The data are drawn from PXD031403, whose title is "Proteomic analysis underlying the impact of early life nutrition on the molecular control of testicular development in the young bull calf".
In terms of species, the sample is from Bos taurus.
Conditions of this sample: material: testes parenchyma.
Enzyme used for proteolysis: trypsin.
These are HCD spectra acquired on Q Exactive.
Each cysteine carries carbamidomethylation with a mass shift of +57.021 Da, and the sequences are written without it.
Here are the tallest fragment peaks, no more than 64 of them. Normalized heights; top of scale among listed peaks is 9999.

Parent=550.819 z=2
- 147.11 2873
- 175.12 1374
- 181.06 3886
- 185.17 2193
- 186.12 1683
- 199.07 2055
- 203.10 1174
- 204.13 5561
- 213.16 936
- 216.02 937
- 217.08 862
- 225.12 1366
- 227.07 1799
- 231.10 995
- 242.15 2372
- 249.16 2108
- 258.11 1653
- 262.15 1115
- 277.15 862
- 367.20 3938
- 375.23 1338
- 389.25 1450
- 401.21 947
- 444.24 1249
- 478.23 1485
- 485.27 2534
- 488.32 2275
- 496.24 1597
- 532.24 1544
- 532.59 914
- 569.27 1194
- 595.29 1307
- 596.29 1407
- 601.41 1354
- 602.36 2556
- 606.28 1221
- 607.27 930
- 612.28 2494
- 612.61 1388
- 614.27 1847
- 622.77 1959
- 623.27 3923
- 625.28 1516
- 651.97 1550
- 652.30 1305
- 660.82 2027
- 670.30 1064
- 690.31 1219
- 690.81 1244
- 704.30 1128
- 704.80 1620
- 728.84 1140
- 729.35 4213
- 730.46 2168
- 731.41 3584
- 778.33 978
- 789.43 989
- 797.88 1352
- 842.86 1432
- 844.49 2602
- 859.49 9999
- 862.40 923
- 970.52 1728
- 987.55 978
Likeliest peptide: IQEELVTLR (0.99)
Elemental formula: C48H85N13O16
Calculated monoisotopic mass: 1099.6237 Da
Explained intensity: 22%
Bonds covered: 6 of 8
From protein: Sad1 and UNC84 domain containing 2 (SUN2, F6PTU3)
Residues: 463-471
Species: Bos taurus
Precursor neutral mass: 1099.623 Da
Order not fixed by the main ion series: T7-L8
Peak labels: y1+ +R at 175.12; y3+ +TL at 389.25; y4+ +V at 488.32; y5+ +L at 601.41; y7+ +EE at 859.49; y8+ +Q at 987.55; b2+ +IQ at 242.15; y8-NH3+ at 970.52; y8-H2O++ at 485.27; b2-NH3+ at 225.12; b5-NH3+ at 596.29
Probably mixed in: AGELENIISR [z=2] - b3+ at 258.11; y2+ at 262.15; y3+ at 375.23; y5+ at 602.36; y6+ at 731.41; y7+ at 844.49